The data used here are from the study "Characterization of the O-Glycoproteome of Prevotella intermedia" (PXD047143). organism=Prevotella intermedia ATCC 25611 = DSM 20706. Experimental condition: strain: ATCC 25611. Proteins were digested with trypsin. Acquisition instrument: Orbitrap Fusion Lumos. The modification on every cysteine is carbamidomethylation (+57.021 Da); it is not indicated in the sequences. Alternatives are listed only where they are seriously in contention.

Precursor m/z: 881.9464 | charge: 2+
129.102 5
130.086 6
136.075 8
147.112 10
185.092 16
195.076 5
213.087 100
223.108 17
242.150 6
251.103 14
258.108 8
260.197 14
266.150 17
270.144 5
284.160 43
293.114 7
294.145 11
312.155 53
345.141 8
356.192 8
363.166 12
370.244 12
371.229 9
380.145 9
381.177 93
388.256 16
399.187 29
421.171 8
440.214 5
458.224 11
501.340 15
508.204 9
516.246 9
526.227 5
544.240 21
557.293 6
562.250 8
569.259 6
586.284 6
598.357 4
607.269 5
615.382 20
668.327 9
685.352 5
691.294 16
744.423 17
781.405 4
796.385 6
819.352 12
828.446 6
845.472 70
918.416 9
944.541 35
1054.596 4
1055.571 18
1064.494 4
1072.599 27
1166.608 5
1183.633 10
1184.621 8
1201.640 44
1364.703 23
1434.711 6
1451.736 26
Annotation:
m/z 147.112: y1 +K
m/z 260.197: y2 +I
m/z 388.256: y3 +Q
m/z 501.340: y4 +L
m/z 615.382: y5 +N
m/z 744.423: y6 +E
m/z 845.472: y7 +T
m/z 944.541: y8 +V
m/z 1072.599: y9 +Q
m/z 1201.640: y10 +E
m/z 1364.703: y11 +Y
m/z 1451.736: y12 +S
m/z 213.087: b2 +[Delta:H(2)C(2)]-EG
m/z 312.155: b3 +V
m/z 399.187: b4 +S
m/z 562.250: b5 +Y
m/z 691.294: b6 +E
m/z 819.352: b7 +Q
m/z 918.416: b8 +V
m/z 129.102: y1-18
m/z 130.086: y1-17
m/z 370.244: y3-18
m/z 371.229: y3-17
m/z 598.357: y5-17
m/z 828.446: y7-17
m/z 1054.596: y9-18
m/z 1055.571: y9-17
m/z 1183.633: y10-18
m/z 1184.621: y10-17
m/z 1434.711: y12-17
m/z 195.076: b2-18
m/z 294.145: b3-18
m/z 381.177: b4-18
m/z 544.240: b5-18
m/z 185.092: a2
m/z 284.160: a3
m/z 223.108: internal SY-28
m/z 242.150: internal LQ
m/z 251.103: internal SY
m/z 258.108: internal EQ
m/z 293.114: internal YE
m/z 345.141: internal TEN
m/z 356.192: internal NLQ
m/z 380.145: internal SYE
m/z 421.171: internal YEQ
m/z 458.224: internal EQVT
m/z 508.204: internal SYEQ
m/z 136.075: imm(Y)
Possible identities:
1. [Delta:H(2)C(2)]-EGVSYEQVTENLQIK (90%)
Calculated monoisotopic mass: 1761.8785 Da | Intensity explained: 90% | Observed mass: 1761.878 Da | Order taken from the database: E1-G2